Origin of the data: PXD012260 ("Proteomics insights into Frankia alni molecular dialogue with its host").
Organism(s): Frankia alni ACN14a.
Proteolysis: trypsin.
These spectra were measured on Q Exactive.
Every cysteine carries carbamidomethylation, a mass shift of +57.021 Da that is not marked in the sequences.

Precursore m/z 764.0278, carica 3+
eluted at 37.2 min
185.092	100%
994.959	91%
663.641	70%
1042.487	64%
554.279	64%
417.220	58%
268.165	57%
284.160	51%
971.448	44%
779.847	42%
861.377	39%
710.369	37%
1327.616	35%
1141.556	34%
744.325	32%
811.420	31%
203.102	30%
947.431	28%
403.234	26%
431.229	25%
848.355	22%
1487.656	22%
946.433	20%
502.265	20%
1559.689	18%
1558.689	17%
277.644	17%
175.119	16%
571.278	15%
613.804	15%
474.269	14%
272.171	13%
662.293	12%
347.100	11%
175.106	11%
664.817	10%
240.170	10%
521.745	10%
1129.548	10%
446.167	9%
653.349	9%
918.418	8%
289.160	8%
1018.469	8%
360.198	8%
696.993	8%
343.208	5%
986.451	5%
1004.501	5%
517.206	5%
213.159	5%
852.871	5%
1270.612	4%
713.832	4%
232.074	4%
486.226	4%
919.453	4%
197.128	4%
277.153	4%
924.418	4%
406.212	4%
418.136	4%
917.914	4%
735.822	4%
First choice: TTVPGLYACGEVACTGVHGANR
Match confidence: 0.99
Mods: only the fixed ones | Calculated mass: 2289.0630 Da | Mass error: -0.6 ppm | Explained intensity: 85% | Cleavages seen: 19 of 21 | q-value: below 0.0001 | Protein: L-aspartate oxidase (nadB, Q0RB92) | Organism: Frankia alni | Measured neutral mass: 2289.062 Da
Fragment annotation: a2+ 175.106 | y1+ 175.119 | b2-H2O+ 185.092 | VP internal 197.128 | b2+ 203.102 | AC internal 232.074 | PGL internal 268.165 | LY internal 277.153 | y5++ 277.644 | b3-H2O+ 284.160 | y2+ 289.160 | CGE internal 347.100 | y3+ 360.198 | y8++ 406.212 | y4+ 417.220 | ACGE internal 418.136 | PGLY internal 431.229 | y9++ 486.226 | PGLYA internal 502.265 | y10++ 521.745 | y5+ 554.279 | y11++ 571.278 | y6+ 653.349 | PGLYAC internal 662.293 | y19+++ 663.641 | y7+ 710.369 | y14-NH3++ 735.822 | y14++ 744.325 | y15++ 779.847 | y8+ 811.420 | y16-NH3++ 852.871 | y16++ 861.377 | y17++ 917.914 | y17++ M+1 918.418 | y18++ 946.433 | y9+ 971.448 | y19-NH3++ 986.451 | y19++ 994.959 | y10+ 1042.487 | y11+ 1141.556 | y13+ 1327.616 | y14+ 1487.656 | y15+ 1558.689 | y15+ M+1 1559.689